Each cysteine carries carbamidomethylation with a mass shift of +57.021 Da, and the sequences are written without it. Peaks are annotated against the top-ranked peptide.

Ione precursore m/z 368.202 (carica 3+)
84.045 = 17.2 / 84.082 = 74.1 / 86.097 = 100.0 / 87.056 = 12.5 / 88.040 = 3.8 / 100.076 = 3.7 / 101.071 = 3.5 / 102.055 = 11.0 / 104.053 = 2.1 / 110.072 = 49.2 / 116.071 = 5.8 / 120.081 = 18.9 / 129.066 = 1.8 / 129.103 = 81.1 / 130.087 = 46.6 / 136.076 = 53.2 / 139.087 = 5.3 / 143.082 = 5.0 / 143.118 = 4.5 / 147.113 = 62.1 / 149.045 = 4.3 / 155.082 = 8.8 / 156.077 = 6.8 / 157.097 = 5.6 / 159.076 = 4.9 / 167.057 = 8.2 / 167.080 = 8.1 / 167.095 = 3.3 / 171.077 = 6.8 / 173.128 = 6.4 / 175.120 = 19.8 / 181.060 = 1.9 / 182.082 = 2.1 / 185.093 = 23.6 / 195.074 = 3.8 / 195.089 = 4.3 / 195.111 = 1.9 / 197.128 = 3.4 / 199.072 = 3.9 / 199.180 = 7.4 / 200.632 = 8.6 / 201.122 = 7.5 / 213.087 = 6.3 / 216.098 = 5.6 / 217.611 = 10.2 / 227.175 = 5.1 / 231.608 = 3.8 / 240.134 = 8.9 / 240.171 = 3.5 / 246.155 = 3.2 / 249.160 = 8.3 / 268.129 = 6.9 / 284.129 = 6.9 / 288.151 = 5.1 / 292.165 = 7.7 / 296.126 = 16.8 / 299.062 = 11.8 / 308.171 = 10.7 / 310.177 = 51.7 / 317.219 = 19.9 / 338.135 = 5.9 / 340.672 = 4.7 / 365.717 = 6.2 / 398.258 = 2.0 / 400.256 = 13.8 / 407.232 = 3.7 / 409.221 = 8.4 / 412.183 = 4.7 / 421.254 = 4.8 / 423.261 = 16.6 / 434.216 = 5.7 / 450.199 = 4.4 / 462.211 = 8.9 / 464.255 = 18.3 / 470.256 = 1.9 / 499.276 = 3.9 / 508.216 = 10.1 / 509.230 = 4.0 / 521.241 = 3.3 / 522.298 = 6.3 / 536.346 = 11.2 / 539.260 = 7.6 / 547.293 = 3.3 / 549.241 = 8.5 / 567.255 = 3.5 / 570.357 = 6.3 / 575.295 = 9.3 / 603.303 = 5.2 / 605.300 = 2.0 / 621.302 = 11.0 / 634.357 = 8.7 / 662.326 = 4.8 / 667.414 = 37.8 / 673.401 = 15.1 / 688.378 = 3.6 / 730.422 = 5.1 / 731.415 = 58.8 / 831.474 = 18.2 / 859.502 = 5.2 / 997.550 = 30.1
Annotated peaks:
Imm-E-H2O 84.045
Imm-K-NH3 84.082
Imm-L/I 86.097
a1 87.056
Imm-E 102.055
Imm-M 104.053
y1-H2O 129.103
y1-NH3 130.087
y1 147.113
a2 216.098
y3 317.219
y4-CH4SO 400.256
y4 464.255
b5-NH3 509.230
y6-CH4SO 570.357
y6 634.357
y7-CH4SO 667.414
y7 731.415
y8 859.502
Possible peptides:
  NEKPGLM[Oxidation]GLK, 99%
Elemental formula: C47H83N13O15S | Theoretical neutral mass: 1101.5852 Da | Backbone bonds with an ion: 6 of 9 | Source protein: Glutathione peroxidase (SMACR_06594, A0A8S8ZXK0) | Protein positions: 175-184 | Protein's organism: Sordaria macrospora | Precursor neutral mass: 1101.584 Da | Order not fixed by the main ion series: N1-E2, G5-L6, G8-L9

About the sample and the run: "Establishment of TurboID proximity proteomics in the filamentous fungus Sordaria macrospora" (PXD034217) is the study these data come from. Derived from Sordaria macrospora. Conditions of this sample: material: mycelium; medium: Sordaria Westergaard's medium with 50 nM biotin and 40 mg/L arginine; time: 4 days growth; treatment: biotin boost 10 µM, 30 min; extract: biotin affinity purification (Strep-Tactin). Cleaved with trypsin. MS/MS acquired on Q Exactive HF. The software merged each recognised isotope cluster into one peak at charge 1.